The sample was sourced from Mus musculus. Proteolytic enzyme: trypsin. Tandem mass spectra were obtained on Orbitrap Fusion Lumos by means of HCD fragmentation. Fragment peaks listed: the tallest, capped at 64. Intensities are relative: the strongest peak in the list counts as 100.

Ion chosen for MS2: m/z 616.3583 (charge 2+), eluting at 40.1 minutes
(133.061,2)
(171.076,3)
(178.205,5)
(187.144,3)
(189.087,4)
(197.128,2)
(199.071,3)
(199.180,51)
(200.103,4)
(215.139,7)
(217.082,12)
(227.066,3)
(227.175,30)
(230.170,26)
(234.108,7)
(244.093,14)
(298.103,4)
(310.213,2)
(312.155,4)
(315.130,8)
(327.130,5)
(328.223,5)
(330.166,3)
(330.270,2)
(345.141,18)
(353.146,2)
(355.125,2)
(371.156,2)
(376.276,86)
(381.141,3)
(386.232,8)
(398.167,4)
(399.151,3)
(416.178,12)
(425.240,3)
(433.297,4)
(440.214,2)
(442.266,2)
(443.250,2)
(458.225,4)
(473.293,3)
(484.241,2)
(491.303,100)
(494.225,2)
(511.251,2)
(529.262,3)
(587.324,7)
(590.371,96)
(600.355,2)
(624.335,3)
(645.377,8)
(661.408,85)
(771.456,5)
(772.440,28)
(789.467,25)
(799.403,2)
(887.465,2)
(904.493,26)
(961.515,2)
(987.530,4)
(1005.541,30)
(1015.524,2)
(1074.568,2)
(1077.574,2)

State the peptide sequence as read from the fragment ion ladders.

Precursor m/z 616.3583 at 2+ works out to 1230.702 Da neutral mass.

y ladder, starting at 19.018 for water plus a proton, read from the C-terminus:
y1 376.276: +357.258 = K(+229.16)
y2 491.303: +115.027 = D
y3 590.371: +99.068 = V
y4 661.408: +71.037 = A
y5 789.467: +128.059 = Q
y6 904.493: +115.026 = D
y7 1005.541: +101.048 = T
Last y ion to MH+: 226.17 = perhaps L/I + L/I

b ladder from the N-terminus, baseline proton = 1.007:
b2 227.175: +226.168 = perhaps L/I + L/I
b3 328.223: +101.048 = T
b4 443.250: +115.027 = D

Together the steps give <gap 226.168>TDQAVDK[+229.1629], with each open stretch written as its mass.

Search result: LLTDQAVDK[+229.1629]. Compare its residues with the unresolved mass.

226.168: LL, 226.168 by calculation
Peptide mass: 1230.702 Da (calculated).

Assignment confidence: very high, 99%
Peak annotations: 187.14 (LT-CO internal) | 189.09 (TD-CO internal) | 197.13 (LT-H2O internal) | 199.07 (TD-H2O internal) | 199.18 (a2) | 200.10 (QA internal) | 215.14 (LT internal) | 217.08 (TD internal) | 227.18 (b2) | 230.17 (intact tag) | 244.09 (DQ internal) | 310.21 (b3-H2O) | 312.16 (LTD-H2O internal) | 315.13 (DQA internal) | 327.13 (TDQ-H2O internal) | 328.22 (b3) | 330.17 (LTD internal) | 345.14 (TDQ internal) | 376.28 (y1) | 386.23 (y5-H2O^2+) | 416.18 (TDQA internal) | 425.24 (b4-H2O) | 443.25 (b4) | 458.23 (LTDQ internal) | 473.29 (y2-H2O) | 491.30 (y2) | 590.37 (y3) | 624.34 (b6-H2O) | 661.41 (y4) | 771.46 (y5-H2O) | 772.44 (y5-NH3) | 789.47 (y5) | 887.47 (y6-NH3) | 904.49 (y6) | 987.53 (y7-H2O) | 1005.54 (y7)